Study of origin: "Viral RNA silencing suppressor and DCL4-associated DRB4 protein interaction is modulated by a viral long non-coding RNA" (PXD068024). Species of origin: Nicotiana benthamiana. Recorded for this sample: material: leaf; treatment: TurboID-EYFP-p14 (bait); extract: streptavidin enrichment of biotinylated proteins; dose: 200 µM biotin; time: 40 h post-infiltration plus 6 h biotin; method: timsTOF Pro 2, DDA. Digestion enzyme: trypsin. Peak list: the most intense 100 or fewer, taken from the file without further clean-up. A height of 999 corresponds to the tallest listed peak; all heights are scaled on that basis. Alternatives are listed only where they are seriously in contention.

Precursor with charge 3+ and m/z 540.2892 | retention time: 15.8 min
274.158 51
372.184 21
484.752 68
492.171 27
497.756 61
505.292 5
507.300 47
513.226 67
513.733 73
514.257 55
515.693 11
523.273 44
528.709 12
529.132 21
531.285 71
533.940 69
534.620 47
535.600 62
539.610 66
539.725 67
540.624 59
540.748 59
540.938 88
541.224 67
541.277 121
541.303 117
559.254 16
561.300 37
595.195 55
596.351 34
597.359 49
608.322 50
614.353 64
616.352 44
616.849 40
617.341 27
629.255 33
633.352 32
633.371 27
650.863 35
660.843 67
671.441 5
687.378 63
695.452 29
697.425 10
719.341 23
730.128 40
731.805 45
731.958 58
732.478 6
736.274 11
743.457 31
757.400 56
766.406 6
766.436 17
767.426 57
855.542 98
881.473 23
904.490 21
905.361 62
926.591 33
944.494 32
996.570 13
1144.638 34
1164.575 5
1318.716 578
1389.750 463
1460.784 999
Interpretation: SAAASSMSALKQPTIR
Match probability: 99%
Chemical formula: C67H119N21O23S; Calculated mass: 1617.8508 Da; Precursor mass error: -3.1 ppm; Matched intensity: 53%; Bond coverage: 10 of 15
Identified fragments: {"507.30": "y9++", "534.62": "p-NH3+++", "596.35": "y5-H2O", "614.35": "y5", "616.35": "y11++", "616.85": "y11++ M+1", "650.86": "y12-H2O++", "757.40": "y15-H2O++", "766.41": "y15++", "855.54": "y7", "926.59": "y8", "996.57": "y9-NH3", "1144.64": "y10", "1318.72": "y12", "1389.75": "y13", "1460.78": "y14"}